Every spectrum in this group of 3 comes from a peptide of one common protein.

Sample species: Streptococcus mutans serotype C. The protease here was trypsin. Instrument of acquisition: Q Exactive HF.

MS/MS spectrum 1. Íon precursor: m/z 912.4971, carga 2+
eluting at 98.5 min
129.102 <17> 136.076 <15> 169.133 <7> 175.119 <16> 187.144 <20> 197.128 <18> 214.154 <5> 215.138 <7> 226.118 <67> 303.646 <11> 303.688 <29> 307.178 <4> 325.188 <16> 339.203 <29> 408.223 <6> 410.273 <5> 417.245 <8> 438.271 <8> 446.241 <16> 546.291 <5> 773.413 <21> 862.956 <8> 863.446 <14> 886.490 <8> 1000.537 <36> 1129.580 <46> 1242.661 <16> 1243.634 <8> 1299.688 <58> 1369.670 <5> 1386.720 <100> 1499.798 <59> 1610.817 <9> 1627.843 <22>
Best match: VPQLSGLENLNLELER
ID confidence: 99%
Peak labels: 175.119 -> y1, 417.245 -> y3, 546.291 -> y4, 773.413 -> y6, 886.490 -> y7, 1000.537 -> y8, 1129.580 -> y9, 1242.661 -> y10, 1299.688 -> y11, 1386.720 -> y12, 1499.798 -> y13, 1627.843 -> y14, 862.956 -> y15++, 197.128 -> b2, 325.188 -> b3, 438.271 -> b4, 1610.817 -> y14-NH3, 307.178 -> b3-H2O, 169.133 -> a2, 410.273 -> a4, 226.118 -> PQ internal, 339.203 -> PQL internal

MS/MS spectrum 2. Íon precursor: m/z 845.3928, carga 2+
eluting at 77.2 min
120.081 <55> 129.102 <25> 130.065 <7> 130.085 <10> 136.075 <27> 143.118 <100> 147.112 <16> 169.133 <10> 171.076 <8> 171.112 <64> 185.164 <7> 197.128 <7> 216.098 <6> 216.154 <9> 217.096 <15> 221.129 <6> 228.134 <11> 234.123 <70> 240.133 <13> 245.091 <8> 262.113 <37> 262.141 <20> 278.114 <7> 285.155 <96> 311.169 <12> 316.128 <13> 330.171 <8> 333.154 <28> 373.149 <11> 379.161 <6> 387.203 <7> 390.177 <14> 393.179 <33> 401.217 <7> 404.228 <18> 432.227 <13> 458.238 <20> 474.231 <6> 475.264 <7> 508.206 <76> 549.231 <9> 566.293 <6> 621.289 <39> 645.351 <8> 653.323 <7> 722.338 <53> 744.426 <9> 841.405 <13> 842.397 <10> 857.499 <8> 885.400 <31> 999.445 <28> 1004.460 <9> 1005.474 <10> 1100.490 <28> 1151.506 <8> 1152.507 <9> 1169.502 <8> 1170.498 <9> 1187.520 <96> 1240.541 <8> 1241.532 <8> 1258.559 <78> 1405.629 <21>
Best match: GINFASTNYTIDMDK
ID confidence: 99%
Peak labels: 147.112 -> y1, 262.141 -> y2, 393.179 -> y3, 508.206 -> y4, 621.289 -> y5, 722.338 -> y6, 885.400 -> y7, 999.445 -> y8, 1100.490 -> y9, 1187.520 -> y10, 1258.559 -> y11, 1405.629 -> y12, 171.112 -> b2, 285.155 -> b3, 432.227 -> b4, 129.102 -> y1-H2O, 130.085 -> y1-NH3, 1169.502 -> y10-H2O, 1170.498 -> y10-NH3, 1240.541 -> y11-H2O, 1241.532 -> y11-NH3, 143.118 -> a2, 404.228 -> a4, 216.098 -> TN internal, 228.134 -> IN internal, 278.114 -> NY internal, 333.154 -> NFA internal, 379.161 -> TNY internal, 120.081 -> imm(F), 136.075 -> imm(Y)
Another precursor seems to contribute: EASTGFVNDGNGMTFYSTSGYQAK (3+, m/z 844.70): 566.293 -> y5, 653.323 -> y6, 841.405 -> y8, 1004.460 -> y9

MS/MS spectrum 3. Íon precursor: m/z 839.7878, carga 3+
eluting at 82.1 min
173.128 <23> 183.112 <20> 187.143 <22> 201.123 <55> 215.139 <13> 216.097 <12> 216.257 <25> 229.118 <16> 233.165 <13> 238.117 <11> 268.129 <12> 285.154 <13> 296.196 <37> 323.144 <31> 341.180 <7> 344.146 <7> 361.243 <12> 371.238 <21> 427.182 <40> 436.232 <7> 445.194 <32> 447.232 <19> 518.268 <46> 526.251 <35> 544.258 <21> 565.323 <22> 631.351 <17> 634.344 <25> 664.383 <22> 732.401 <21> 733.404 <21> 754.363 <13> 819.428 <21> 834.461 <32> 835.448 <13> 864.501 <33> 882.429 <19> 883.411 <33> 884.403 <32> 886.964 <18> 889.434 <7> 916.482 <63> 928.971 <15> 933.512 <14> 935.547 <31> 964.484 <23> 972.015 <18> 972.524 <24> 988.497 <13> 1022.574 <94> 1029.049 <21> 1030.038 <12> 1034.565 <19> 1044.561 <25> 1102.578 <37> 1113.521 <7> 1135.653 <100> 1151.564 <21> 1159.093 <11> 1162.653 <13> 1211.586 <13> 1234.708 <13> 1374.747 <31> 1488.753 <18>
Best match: VTIFNGLGQVNPDKTVTVGSETIK
ID confidence: 99%
Peak labels: 361.243 -> y3, 634.344 -> y6, 733.404 -> y7, 834.461 -> y8, 933.512 -> y9, 1034.565 -> y10, 1162.653 -> y11, 1374.747 -> y13, 1488.753 -> y14, 886.964 -> y17++, 972.015 -> y19++, 1029.049 -> y20++, 1102.578 -> y21++, 201.123 -> b2, 916.482 -> y9-NH3, 183.112 -> b2-H2O, 296.196 -> b3-H2O, 173.128 -> a2, 285.154 -> NGL internal, 341.180 -> PDK internal, 972.524 -> y19++ 13C
Another precursor seems to contribute: DIDTVISASIVGHPVR (2+, m/z 839.96): 229.118 -> b2, 344.146 -> b3, 371.238 -> y3, 445.194 -> b4, 544.258 -> b5, 664.383 -> y6, 864.501 -> y8, 1022.574 -> y10, 1135.653 -> y11

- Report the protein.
  Dihydrolipoyl dehydrogenase (lpdA, A0AAX1K1Q3).

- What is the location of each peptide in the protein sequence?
  GINFASTNYTIDMDK (190-204), VTIFNGLGQVNPDKTVTVGSETIK (229-252), VPQLSGLENLNLELER (386-401).

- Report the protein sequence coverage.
  Together they cover 55 out of 581 residues (9%).